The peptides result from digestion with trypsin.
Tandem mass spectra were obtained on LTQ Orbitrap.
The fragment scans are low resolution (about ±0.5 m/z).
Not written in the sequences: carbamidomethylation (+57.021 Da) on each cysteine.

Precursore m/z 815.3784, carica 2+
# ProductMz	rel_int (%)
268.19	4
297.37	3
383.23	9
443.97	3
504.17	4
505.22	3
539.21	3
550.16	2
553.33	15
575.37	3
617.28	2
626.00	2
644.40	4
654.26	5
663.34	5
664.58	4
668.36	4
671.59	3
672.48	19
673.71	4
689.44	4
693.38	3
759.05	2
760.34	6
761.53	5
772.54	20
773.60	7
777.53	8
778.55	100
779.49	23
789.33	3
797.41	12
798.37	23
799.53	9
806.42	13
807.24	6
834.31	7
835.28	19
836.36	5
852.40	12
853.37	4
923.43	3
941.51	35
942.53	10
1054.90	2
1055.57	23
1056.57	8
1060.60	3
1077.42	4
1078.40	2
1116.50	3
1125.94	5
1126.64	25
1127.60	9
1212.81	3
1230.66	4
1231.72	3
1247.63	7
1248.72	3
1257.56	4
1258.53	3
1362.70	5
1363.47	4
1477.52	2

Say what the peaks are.
383.23 y3
504.17 b5
553.33 y5
575.37 b6
663.34 y6-H2O
689.44 b7
759.05 y14²⁺
760.34 y7-H2O
778.55 y7
779.49 y7+i
806.42 prec-H2O²⁺
834.31 b8-H2O
835.28 b8-NH3
836.36 b8-NH3+i
852.40 b8
853.37 b8+i
923.43 y8-H2O
941.51 y8
942.53 y8+i
1055.57 y9
1056.57 y9+i
1060.60 b10-NH3
1077.42 b10
1078.40 b10+i
1116.50 b11-H2O
1126.64 y10
1127.60 y10+i
1230.66 b12-NH3
1231.72 b12-NH3+i
1247.63 b12
1248.72 b12+i
1257.56 y11
1258.53 y11+i
1362.70 b13

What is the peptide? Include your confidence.
LGDSMANYPQGLDDK[+6.0201], very strong, 99%

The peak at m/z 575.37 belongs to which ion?
m/z 575.37 corresponds to b6, i.e. the first 6 residues (LGDSMA), charge 1+.

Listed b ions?
b5, b6, b7, b8, b10, b12 and b13.